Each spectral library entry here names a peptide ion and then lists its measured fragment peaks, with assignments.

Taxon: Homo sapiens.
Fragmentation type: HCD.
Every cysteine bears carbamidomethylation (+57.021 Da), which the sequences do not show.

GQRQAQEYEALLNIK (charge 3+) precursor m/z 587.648
'101.071': 0.178 [imm Q];
'102.055': 0.354 [imm E];
'120.081': 0.576;
'129.066': 0.109;
'129.102': 0.215 [y1-H2O];
'130.087': 0.110 [y1-NH3];
'133.061': 0.141;
'133.086': 0.250;
'136.076': 1.000 [imm Y];
'147.113': 0.301 [y1];
'155.082': 0.095;
'186.088': 0.092 [b2];
'219.149': 0.726;
'228.135': 0.202 [internal LN];
'235.108': 0.178;
'241.082': 0.090;
'247.109': 0.096;
'247.145': 0.225;
'257.149': 0.089;
'260.197': 0.149 [y2];
'265.119': 0.174 [internal EY-CO];
'271.146': 0.136 [b5^2];
'279.659': 0.112;
'293.113': 0.178 [internal EY];
'326.662': 0.093 [b6-NH3^2];
'335.176': 0.093 [b6^2];
'341.219': 0.402 [internal LLN];
'342.187': 0.108 [b3];
'357.214': 0.122 [y3-NH3];
'374.240': 0.294 [y3];
'391.184': 0.106 [b7-NH3^2];
'399.697': 0.125 [b7^2];
'412.256': 0.210 [internal ALLN];
'436.267': 0.166;
'447.257': 0.129;
'458.719': 0.123;
'470.245': 0.167 [b4];
'487.325': 0.403 [y4];
'513.289': 0.089 [a5];
'541.286': 0.319 [b5];
'560.342': 0.243;
'581.274': 0.103 [b10^2];
'600.409': 0.311 [y5];
'602.841': 0.100;
'669.344': 0.363 [b6];
'671.446': 0.742 [y6];
'673.432': 0.135;
'770.396': 0.177 [a7];
'774.474': 0.132;
'781.361': 0.115 [b7-NH3];
'782.472': 0.143 [y7-H2O];
'798.386': 0.620 [b7];
'800.494': 0.552 [y7];
'817.412': 0.119;
'831.426': 0.089;
'871.527': 0.100;
'912.557': 0.134;
'928.548': 0.715;
'930.489': 0.102;
'961.444': 0.100 [b8];
'963.555': 0.261 [y8];
'1041.596': 0.102;
'1059.537': 0.247;
'1092.600': 0.116 [y9]
Confidence in the match: high

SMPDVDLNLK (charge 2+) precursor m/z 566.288
'84.045': 0.089;
'84.081': 0.265 [imm K-NH3];
'86.097': 0.844 [imm L/I];
'87.056': 0.153 [imm N];
'88.040': 0.045 [imm D];
'102.055': 0.106;
'104.053': 0.127 [imm M];
'110.071': 0.205;
'120.081': 0.393;
'129.102': 0.356 [y1-H2O];
'130.086': 0.119 [y1-NH3];
'133.043': 0.051;
'136.076': 0.115;
'141.102': 0.044;
'143.081': 1.000;
'147.113': 0.227 [y1];
'155.118': 0.043;
'159.112': 0.080;
'173.129': 0.041;
'175.119': 0.150;
'183.112': 0.065;
'185.092': 0.194 [internal PD-CO];
'185.164': 0.046;
'187.107': 0.087;
'191.085': 0.521 [a2];
'193.097': 0.036;
'197.129': 0.048;
'199.180': 0.051;
'200.139': 0.069 [internal LN-CO];
'201.123': 0.341 [internal DL-CO];
'213.087': 0.410 [internal PD];
'215.139': 0.078;
'219.080': 0.095 [b2];
'228.133': 0.081 [internal LN];
'229.117': 0.075 [internal DL];
'243.134': 0.052;
'251.068': 0.038;
'260.197': 0.119 [y2];
'263.102': 0.041;
'284.161': 0.036;
'298.139': 0.042;
'300.196': 0.039;
'312.154': 0.102 [internal PDV];
'330.128': 0.045 [internal DVD];
'343.158': 0.074 [internal DLN];
'357.213': 0.062 [y3-NH3];
'374.240': 0.127 [y3];
'409.170': 0.040;
'427.181': 0.185 [internal PDVD];
'440.235': 0.042;
'457.252': 0.481 [y8^2];
'487.324': 0.169 [y4];
'540.268': 0.062 [internal PDVDL];
'602.352': 0.177 [y5];
'637.287': 0.081;
'654.311': 0.063 [internal PDVDLN];
'664.347': 0.048;
'701.417': 0.300 [y6];
'724.439': 0.043;
'763.333': 0.065;
'767.399': 0.045;
'809.460': 0.057;
'816.446': 0.395 [y7];
'913.501': 0.274 [y8]
Confidence in the match: high